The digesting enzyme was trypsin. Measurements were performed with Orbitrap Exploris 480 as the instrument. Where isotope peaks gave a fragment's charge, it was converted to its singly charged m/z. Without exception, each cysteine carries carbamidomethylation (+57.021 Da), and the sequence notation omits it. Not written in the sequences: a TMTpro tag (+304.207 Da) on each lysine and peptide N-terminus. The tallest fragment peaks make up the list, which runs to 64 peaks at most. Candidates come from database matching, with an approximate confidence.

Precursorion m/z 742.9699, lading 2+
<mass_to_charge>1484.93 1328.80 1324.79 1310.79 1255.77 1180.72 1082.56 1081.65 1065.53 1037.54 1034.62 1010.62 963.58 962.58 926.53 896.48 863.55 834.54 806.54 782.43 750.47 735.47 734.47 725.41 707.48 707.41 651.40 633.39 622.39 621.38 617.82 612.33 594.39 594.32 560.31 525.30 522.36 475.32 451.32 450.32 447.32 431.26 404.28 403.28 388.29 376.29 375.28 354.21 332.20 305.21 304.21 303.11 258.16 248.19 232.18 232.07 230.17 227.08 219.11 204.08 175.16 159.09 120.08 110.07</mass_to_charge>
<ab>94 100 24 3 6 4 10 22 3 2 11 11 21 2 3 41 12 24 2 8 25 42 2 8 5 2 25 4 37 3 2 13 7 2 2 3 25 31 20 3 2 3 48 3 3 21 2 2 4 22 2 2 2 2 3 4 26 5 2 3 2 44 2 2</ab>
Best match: VAFLVEAK [99%]
Modifications: only the fixed ones
Formula: C58[13C]14H119N11[15N]4O17
Calculated monoisotopic mass: 1483.9259 Da
Precursor error: -0.5 ppm
Cleavages seen: 7 of 7
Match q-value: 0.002
Neutral mass: 1483.925 Da
Residues the ladder does not order: none
Identified fragments: 1484.93 precursor; 404.28 b1; 735.47 b4; 622.39 b3; 475.32 b2; 750.47 y4; 522.36 y2; 651.40 y3; 834.54 b5; 305.21 cleaved tag; 1081.65 y7; 376.29 a1; 963.58 b6; 451.32 y1; 863.55 y5; 1034.62 b7; 1010.62 y6; 594.39 a3; 707.48 a4; 332.20 AFL internal; 633.39 y3-H2O; 431.26 AFLV internal; 447.32 a2; 806.54 a5; 219.11 AF internal; 120.08 F immonium